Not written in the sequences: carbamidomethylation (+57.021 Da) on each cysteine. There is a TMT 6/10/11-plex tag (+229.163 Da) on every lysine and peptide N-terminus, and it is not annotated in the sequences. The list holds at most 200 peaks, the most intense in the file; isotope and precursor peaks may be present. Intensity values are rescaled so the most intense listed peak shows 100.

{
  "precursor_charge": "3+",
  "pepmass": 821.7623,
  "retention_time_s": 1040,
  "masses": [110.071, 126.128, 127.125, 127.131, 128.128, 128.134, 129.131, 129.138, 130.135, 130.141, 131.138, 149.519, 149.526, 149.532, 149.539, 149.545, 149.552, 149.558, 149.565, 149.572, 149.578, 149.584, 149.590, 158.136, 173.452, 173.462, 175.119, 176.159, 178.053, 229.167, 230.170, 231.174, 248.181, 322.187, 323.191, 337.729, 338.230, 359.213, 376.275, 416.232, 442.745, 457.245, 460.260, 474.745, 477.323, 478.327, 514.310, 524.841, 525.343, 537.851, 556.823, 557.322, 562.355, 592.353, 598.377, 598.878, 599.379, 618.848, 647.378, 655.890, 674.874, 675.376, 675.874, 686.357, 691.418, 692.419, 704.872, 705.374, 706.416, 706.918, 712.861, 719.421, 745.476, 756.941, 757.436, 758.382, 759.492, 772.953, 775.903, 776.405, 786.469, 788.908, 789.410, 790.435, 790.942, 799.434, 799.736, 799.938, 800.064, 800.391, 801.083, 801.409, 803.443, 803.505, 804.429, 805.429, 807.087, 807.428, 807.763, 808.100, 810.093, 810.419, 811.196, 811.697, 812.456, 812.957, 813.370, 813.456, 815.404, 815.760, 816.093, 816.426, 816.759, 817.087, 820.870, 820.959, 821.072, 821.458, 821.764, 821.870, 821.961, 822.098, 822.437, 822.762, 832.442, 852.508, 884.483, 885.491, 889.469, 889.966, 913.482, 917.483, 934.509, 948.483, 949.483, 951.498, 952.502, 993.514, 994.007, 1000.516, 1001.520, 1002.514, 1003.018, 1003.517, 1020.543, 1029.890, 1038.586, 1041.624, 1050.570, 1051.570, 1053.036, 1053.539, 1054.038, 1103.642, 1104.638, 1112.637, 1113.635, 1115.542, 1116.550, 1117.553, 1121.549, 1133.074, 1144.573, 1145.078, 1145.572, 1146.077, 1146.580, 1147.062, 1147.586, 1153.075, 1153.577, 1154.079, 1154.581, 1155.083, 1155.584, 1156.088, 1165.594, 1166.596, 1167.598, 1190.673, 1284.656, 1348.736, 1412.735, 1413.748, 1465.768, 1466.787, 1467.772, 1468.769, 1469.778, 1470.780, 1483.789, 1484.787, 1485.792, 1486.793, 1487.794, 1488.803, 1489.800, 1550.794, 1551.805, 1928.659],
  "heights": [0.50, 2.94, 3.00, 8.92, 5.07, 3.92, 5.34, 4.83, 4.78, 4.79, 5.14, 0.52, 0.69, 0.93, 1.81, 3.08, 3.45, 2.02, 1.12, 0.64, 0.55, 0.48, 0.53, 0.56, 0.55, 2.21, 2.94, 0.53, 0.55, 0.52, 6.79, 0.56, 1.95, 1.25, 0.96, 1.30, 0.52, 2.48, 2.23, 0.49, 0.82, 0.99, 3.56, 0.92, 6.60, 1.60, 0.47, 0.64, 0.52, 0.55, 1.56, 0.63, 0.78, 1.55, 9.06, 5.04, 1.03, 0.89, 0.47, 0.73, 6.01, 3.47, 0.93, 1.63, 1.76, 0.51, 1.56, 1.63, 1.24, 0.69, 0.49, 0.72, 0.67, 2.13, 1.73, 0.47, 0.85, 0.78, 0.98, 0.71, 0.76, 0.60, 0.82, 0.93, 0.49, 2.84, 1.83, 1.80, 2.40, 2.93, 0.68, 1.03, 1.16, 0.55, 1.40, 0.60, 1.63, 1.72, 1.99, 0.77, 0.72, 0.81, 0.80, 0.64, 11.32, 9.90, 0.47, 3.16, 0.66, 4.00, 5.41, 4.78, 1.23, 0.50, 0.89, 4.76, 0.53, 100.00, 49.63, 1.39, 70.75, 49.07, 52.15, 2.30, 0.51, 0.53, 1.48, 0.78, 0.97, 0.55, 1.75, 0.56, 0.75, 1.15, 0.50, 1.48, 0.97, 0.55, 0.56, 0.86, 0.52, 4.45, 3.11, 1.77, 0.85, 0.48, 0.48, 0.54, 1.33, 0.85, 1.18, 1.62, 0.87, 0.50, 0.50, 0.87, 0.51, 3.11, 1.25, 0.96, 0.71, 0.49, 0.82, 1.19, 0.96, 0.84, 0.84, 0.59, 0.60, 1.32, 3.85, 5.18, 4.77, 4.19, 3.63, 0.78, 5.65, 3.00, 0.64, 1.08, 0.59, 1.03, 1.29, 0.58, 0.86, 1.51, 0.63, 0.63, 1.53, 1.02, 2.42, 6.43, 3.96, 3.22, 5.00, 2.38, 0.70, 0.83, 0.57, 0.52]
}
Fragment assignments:
- y1 +R, 175.119
- y4^2 +AAK, 337.729
- y8, 1103.642
- y9 +S, 1190.673
- y11 +GT, 1348.736
- y11^2, 674.874
- y13 +SN(+0.98), 1550.794
- y13^2, 775.903
- y14^2 +L, 832.442
- y15^2 +N, 889.469
- y17^2 +PE, 1002.514
- y18^2 +T, 1053.036
- b1 +E, 359.213
- b2 +T, 460.260
- b4 +PE, 686.357
- b6 +NL, 913.482
- b7 +S, 1000.516
- b8 +N(+0.98), 1115.542
- y5-NH3, 786.469
- y17-H2O^2, 993.514
- a6, 885.491
- precursor-H2O^3, 815.760
- precursor^3, 821.764
- tag ion, 230.170
- reporter, 126.128
- reporter, 127.125
- reporter, 127.131
- reporter, 128.128
- reporter, 128.134
- reporter, 129.131
- reporter, 129.138
- reporter, 130.135
- reporter, 130.141
- reporter, 131.138
- tag ion 13C, 231.174
- y4^2 13C, 338.230
- y11^2 13C, 675.376
- y11^2 13C2, 675.874
- y13^2 13C, 776.405
- precursor-H2O^3 13C, 816.093
- precursor-H2O^3 13C2, 816.426
- precursor-H2O^3 13C3, 816.759
- precursor^3 13C, 822.098
- precursor^3 13C2, 822.437
- y15^2 13C, 889.966
- y17-H2O^2 13C, 994.007
- b7 13C, 1001.520
- y17^2 13C, 1003.018
- y17^2 13C2, 1003.517
- y18^2 13C, 1053.539
- y18^2 13C2, 1054.038
- y8 13C, 1104.638
- b8 13C, 1116.550
- b8 13C2, 1117.553
- y13 13C, 1551.805
Plausible peptides:
#1 ETPENLSN(+0.98)GTSSNVEAAKR	0.98
Mods: deamidation on N8
Calculated monoisotopic mass: 2462.2655 Da
Bonds covered: 11 of 18

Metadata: Sampled organism(s): Homo sapiens. Experimental condition: material: sperm from semen; clinical group: normal. Peptides were generated by digestion with trypsin. Acquisition details: instrument Orbitrap Fusion, fragmentation HCD.